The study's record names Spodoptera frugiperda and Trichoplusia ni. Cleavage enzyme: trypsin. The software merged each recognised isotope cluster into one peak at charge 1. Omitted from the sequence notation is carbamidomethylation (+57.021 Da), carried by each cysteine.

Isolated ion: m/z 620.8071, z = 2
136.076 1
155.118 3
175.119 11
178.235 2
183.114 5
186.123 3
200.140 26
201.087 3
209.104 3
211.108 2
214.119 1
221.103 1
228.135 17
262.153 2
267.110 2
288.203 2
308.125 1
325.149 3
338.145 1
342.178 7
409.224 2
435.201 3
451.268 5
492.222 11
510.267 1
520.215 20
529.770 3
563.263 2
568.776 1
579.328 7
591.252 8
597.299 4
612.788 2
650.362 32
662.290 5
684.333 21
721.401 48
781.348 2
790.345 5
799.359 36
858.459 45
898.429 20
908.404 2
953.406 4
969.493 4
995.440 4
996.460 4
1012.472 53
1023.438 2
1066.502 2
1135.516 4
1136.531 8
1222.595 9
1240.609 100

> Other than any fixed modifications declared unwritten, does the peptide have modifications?
Yes, this peptide has cyclisation to pyroglutamate on the N-terminus.

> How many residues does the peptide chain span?
Residues: 11.

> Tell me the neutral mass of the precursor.
Mass (neutral) 1239.600 Da, computed as (m/z − 1.00728) × 2.

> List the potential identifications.
(pyro)-QAAEHAAQYLR
Match confidence: almost certain, 99%

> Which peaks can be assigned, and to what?
1240.609 [parent], 721.401 [y6], 858.459 [y7], 650.362 [y5], 520.215 [b5], 492.222 [a5], 175.119 [y1], 591.252 [b6], 579.328 [y4], 790.345 [b8], 662.290 [b7], 451.268 [y3], 953.406 [b9], 969.493 [y8-H2O], 529.770 [y9(2+)], 288.203 [y2], 1066.502 [b10], 136.076 [imm(Y)], 338.145 [int(AEH)]